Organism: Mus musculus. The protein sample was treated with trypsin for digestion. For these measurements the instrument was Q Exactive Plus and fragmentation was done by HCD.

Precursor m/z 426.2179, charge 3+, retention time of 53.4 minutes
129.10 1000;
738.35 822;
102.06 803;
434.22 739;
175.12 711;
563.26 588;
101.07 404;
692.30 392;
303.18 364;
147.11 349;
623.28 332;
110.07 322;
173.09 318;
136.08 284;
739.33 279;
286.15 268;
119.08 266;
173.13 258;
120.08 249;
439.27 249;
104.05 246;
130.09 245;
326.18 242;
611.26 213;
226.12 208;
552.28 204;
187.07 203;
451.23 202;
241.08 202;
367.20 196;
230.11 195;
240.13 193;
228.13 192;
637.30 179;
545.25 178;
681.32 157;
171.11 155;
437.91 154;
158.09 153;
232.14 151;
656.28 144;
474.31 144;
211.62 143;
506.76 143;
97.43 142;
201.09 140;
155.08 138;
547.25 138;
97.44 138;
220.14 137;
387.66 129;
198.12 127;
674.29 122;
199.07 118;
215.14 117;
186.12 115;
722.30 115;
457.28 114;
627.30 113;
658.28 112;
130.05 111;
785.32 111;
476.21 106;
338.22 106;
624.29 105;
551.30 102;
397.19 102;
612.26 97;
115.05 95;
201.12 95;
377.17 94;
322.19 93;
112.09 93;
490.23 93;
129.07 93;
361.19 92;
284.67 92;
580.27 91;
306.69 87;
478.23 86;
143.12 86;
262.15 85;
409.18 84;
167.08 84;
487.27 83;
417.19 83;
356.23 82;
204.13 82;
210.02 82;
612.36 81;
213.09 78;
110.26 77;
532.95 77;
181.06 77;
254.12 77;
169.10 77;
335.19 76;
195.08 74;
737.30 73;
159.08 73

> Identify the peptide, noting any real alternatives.
KNLTQEEMQR [99%]

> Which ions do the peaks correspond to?
102.06 = immonium E; 434.22 = y3; 175.12 = y1; 563.26 = y4; 101.07 = immonium Q; 692.30 = y5; 303.18 = y2; 286.15 = y2-NH3; 439.27 = b4-H2O; 104.05 = immonium M; 226.12 = b2-NH3; 545.25 = y4-H2O; 158.09 = y1-NH3; 220.14 = b4-H2O++; 674.29 = y5-H2O; 457.28 = b4; 338.22 = b3-H2O; 112.09 = immonium R-NH3; 417.19 = y3-NH3; 356.23 = b3

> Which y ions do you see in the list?
y1, y2, y3, y4 and y5.